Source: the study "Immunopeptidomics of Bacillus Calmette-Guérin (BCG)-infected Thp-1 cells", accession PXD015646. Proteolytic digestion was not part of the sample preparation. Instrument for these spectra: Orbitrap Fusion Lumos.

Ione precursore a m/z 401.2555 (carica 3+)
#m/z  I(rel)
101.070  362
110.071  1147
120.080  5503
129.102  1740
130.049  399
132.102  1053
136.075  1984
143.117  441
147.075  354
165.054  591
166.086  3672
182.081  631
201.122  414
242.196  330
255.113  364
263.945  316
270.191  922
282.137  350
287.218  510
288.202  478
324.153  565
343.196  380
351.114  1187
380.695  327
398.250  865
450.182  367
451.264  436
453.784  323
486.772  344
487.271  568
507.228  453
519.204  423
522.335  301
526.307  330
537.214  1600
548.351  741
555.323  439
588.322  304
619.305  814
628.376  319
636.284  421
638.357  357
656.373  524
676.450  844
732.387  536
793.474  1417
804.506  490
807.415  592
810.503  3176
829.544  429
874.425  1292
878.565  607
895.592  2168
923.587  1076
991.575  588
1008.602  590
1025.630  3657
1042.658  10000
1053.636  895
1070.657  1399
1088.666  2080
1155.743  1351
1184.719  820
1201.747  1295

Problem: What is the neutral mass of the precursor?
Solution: With 1.00728 as the proton mass, (m/z − 1.00728) × 3 = 1200.745 Da.

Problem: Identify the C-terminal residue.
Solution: Leucine or isoleucine, written L/I.

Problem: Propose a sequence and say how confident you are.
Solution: RLQQKRLFL
Chance of being right: 0.99

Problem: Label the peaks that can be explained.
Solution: Imm-Q = 101.070, Imm-F = 120.080, y1+ = 132.102, a2+ = 242.196, b2+ = 270.191, b3+ = 398.250, b7-NH3++ = 453.784, b4+ = 526.307, y4+ = 548.351, y5+ = 676.450, b6-NH3+ = 793.474, y6+ = 804.506, b6+ = 810.503, a7+ = 895.592, b7+ = 923.587, a8+ = 1042.658, b8-NH3+ = 1053.636, b8+ = 1070.657, prec+ = 1201.747

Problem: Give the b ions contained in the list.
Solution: b2, b3, b4, b6, b7 and b8.

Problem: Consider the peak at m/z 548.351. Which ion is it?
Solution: m/z 548.351 = y4+; the last 4 residues (RLFL), charge 1+.

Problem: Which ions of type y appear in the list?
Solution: y1, y4, y5 and y6.